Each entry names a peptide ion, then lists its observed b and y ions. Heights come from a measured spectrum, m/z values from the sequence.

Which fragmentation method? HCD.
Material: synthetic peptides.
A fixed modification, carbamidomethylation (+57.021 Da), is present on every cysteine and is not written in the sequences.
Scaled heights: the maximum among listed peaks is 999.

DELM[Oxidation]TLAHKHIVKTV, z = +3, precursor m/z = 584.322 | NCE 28
110.07:34 "immonium H"
118.09:204 "y1"
219.13:192 "y2"
245.08:999 "b2"
347.23:180 "y3"
348.72:167 "y6++"
358.16:280 "b3"
446.30:87 "y4"
481.30:110 "y8++"
505.20:97 "b4"
516.82:240 "y9++"
559.38:79 "y5"
573.36:107 "y10++"
623.89:578 "y11++"
696.44:98 "y6"
697.40:831 "y12++"
702.87:50 "b12++"
753.94:721 "y13++"
766.92:237 "b13++"
817.44:176 "b14++"

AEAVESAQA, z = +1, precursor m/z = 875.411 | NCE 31
201.09:260 "b2"
218.11:363 "y2"
272.12:638 "b3"
289.15:98 "y3"
371.19:535 "b4"
376.18:291 "y4"
500.24:655 "b5"
505.23:440 "y5"
587.27:623 "b6"
604.29:240 "y6"
658.30:999 "b7"
675.33:375 "y7"
786.36:738 "b8"

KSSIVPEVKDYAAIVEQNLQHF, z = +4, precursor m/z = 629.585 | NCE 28
166.09:538 "y1"
303.15:386 "y2"
393.70:55 "y6++"
416.25:84 "b4"
431.20:139 "y3"
507.75:56 "y8++"
515.32:759 "b5"
544.29:177 "y4"
592.31:38 "y15+++"
612.37:36 "b6"
658.33:351 "y5"
694.87:796 "b13++"
738.40:66 "b20+++"
741.41:73 "b7"
751.42:999 "b14++"
786.39:295 "y6"
800.95:259 "b15++"
840.48:156 "b8"
865.47:88 "b16++"
915.43:355 "y7"
986.52:54 "b18++"
1014.50:156 "y8"

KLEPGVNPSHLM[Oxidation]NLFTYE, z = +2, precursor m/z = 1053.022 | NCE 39
148.06:140 "y1"
242.19:287 "b2"
311.12:447 "y2"
371.23:999 "b3"
525.30:45 "b5"
530.28:249 "b10++"
586.82:166 "b11++"
624.37:170 "b6"
660.34:168 "b12++"
672.32:78 "y5"
717.36:198 "b13++"
738.41:219 "b7"
773.91:63 "b14++"
922.50:202 "b9"
1059.56:164 "b10"
1172.64:80 "b11"

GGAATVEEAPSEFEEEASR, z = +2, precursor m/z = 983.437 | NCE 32
175.12:39 "y1"
186.09:97 "b3"
257.12:61 "b4"
262.15:19 "y2"
333.19:67 "y3"
358.17:108 "b5"
457.24:29 "b6"
462.23:53 "y4"
586.28:31 "b7"
590.76:17 "y10++"
591.27:65 "y5"
626.28:28 "y11++"
715.33:30 "b8"
720.32:38 "y6"
786.36:15 "b9"
867.38:78 "y7"
996.43:26 "y8"
1083.46:50 "y9"
1180.51:999 "y10"
1251.55:386 "y11"
1380.59:243 "y12"
1509.63:402 "y13"
1608.70:139 "y14"
1709.75:46 "y15"

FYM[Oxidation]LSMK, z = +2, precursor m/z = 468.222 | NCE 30
147.11:210 "y1"
278.15:88 "y2"
311.14:308 "b2"
365.19:159 "y3"
394.69:69 "y6++"
458.17:53 "b3"
478.27:180 "y4"
625.30:999 "y5"
788.37:511 "y6"

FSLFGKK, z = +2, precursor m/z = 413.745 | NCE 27
147.11:392 "y1"
235.11:476 "b2"
275.21:169 "y2"
296.69:69 "y5++"
340.21:18 "y6++"
348.19:147 "b3"
479.30:681 "y4"
552.28:19 "b5"
592.38:999 "y5"

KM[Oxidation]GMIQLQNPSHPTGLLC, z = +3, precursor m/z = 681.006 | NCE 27
179.05:999 "y1"
292.13:261 "y2"
353.17:31 "b6++"
409.72:20 "b7++"
464.20:19 "b4"
473.75:7 "b8++"
491.24:16 "y9++"
530.77:19 "b9++"
577.28:36 "b5"
660.34:35 "y6"
691.34:70 "b12++"
705.34:58 "b6"
790.39:32 "b14++"
797.40:13 "y7"
818.43:52 "b7"
818.90:128 "b15++"
875.44:591 "b16++"
884.43:14 "y8"
931.98:593 "b17++"
946.48:36 "b8"
981.48:100 "y9"
1060.53:41 "b9"
1095.53:57 "y10"
1244.61:12 "b11"
1381.67:46 "b12"